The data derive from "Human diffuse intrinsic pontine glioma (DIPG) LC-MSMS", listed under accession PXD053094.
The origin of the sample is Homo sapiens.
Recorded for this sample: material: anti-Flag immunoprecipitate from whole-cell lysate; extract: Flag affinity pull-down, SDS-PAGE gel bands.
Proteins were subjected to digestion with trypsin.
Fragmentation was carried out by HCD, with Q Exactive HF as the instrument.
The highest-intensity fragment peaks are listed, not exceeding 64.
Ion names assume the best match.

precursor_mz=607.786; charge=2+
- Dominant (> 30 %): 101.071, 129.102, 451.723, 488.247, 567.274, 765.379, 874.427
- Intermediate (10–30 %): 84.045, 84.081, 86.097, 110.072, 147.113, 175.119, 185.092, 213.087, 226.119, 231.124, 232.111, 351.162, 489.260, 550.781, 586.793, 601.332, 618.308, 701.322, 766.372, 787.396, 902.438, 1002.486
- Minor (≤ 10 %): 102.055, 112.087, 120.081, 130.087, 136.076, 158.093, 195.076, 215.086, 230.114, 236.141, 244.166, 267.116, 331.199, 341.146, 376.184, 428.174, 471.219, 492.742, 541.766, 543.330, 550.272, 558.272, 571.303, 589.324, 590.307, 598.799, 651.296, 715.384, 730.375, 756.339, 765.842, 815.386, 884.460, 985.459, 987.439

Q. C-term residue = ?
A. Arginine, i.e. R.

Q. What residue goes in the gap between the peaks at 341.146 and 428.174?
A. Observed difference: 87.028. Matching residue: serine (S). Residue mass: 87.032.

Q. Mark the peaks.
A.
- y1, 175.119
- y4, 488.247
- y5, 601.332
- y6, 730.375
- y7, 787.396
- y8, 874.427
- y9, 1002.486
- y10++, 550.272
- b2, 213.087
- b3, 341.146
- b4, 428.174
- y1-NH3, 158.093
- y4-NH3, 471.219
- y9-NH3, 985.459
- y9-H2O++, 492.742
- y10-NH3++, 541.766
- b2-H2O, 195.076
- a2, 185.092
- imm E-H2O, 84.045
- imm L/I, 86.097
- imm Q, 101.071
- imm E, 102.055
- imm R-NH3, 112.087

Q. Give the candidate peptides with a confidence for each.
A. DPQSGELPSER [secure, 99%]